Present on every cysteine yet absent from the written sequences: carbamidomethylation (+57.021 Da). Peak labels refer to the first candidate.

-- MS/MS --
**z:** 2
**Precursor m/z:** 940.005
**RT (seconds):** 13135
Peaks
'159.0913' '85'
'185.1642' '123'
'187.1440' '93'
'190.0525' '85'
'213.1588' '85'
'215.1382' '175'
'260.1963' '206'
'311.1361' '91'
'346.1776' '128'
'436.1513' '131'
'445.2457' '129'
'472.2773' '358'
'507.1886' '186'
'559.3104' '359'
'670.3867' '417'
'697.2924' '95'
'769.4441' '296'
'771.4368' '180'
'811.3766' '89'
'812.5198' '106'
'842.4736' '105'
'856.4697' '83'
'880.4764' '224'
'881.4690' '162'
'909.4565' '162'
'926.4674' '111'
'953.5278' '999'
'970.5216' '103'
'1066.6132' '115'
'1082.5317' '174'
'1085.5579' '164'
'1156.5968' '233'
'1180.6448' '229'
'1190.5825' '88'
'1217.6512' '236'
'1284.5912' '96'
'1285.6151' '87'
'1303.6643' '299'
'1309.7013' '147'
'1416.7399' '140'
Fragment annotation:
mz,ion
159.0913,imm(W)
185.1642,a2
213.1588,b2
260.1963,y2
472.2773,y4
559.3104,y5
769.4441,y7
856.4697,y8
881.4690,y16-H2O++
909.4565,b8-NH3
926.4674,b8
953.5278,y9
1066.6132,y10
1180.6448,y11
1190.5825,b11-NH3
1303.6643,b12-NH3
1309.7013,y12
Best match: VLGNWENLPSPISPDIK
Posterior probability: 0.99
Monoisotopic mass: 1877.9887 Da
Species: Homo sapiens
Order taken from the database: V1-L2, G3-W5, P11-I12, P14-D15, I16-K17

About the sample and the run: The sample is from Homo sapiens. Conditions of this sample: material: peripheral blood mononuclear cell nuclear extract; treatment: none (nuclear proteome); extract: nuclear extract, FASP digest; method: label-free, SAX fractionation; fraction: SAX pH 6. Which fragmentation method? HCD.